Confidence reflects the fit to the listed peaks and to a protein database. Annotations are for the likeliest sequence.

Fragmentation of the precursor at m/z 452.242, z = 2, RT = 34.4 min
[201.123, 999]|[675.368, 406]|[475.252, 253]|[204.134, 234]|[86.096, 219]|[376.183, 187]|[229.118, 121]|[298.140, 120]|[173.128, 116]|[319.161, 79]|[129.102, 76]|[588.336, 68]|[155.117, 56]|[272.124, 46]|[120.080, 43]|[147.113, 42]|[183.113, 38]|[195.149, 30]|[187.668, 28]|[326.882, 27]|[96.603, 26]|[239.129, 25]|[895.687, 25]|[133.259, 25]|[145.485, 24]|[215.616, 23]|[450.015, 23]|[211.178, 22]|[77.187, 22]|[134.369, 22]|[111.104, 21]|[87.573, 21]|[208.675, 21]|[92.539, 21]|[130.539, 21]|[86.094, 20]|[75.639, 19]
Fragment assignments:
147.113	y1
204.134	y2
319.161	y3
376.183	y4
475.252	y5
588.336	y6
675.368	y7
229.118	b2
129.102	y1-H2O
298.140	b3-H2O
201.123	a2
272.124	int. VGD
86.096	L/I immonium
ID: DISIVGDGK 99%
Molecular formula: C38H66N10O15; Calculated mass: 902.4709 Da; Explained intensity: 80%; Bond coverage: 7 of 8; Protein: 50S ribosomal protein L7/L12 (CTM46_05950, A0A2D3LM81); Position in protein: 104-112; Species: Prevotella intermedia; Precursor neutral mass: 902.469 Da; Order taken from the database: D1-I2

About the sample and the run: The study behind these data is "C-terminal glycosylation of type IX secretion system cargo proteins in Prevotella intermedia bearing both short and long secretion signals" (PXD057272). The sample originates from Prevotella intermedia ATCC 25611 = DSM 20706. Recorded for this sample: strain: ATCC 25611; medium: brain-heart infusion and tryptic soy broth with hemin, vitamin K and cysteine; time: 24 h growth. The proteins had been digested by trypsin. For these measurements the instrument was Orbitrap Fusion Lumos.